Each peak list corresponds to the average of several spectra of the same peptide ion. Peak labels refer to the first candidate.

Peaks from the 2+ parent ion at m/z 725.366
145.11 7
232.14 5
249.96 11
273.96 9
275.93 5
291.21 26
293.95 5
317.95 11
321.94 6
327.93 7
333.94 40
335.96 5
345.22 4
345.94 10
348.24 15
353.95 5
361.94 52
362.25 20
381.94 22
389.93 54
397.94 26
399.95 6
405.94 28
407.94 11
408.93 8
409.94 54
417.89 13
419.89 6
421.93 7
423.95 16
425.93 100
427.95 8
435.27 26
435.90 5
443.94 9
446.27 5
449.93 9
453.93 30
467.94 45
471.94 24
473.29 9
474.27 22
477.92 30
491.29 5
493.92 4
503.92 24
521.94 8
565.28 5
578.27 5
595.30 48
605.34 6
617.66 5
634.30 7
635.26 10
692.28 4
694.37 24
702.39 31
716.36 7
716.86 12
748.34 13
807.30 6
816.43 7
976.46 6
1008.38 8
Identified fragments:
ion	m/z
y1	291.21
y2	362.25
y3	491.29
y4	605.34
y5	702.39
y6	816.43
y7	976.46
b1	232.14
b2	345.22
b3	474.27
b4	634.30
b5	748.34
y3-18	473.29
a3	446.27
precursor-18^2	716.36
precursor-17^2	716.86
cleaved tag	145.11
Hits:
* [+144.1021]-SLEC[+57.0215]NPNEAK[+144.1021] | 99%
Elemental formula: C54[13C]6H100N16[15N]2O21S | Calculated mass: 1448.7173 Da | Share of listed intensity explained: 18% | Bond coverage: 9 of 9 | Source protein: Trophozoite exported protein 1 (TEX1, Q6LFN2) | Protein's organism: Plasmodium falciparum | Order not fixed by the main ion series: none

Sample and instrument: This sample is of Plasmodium falciparum origin. Ions fragmented via HCD.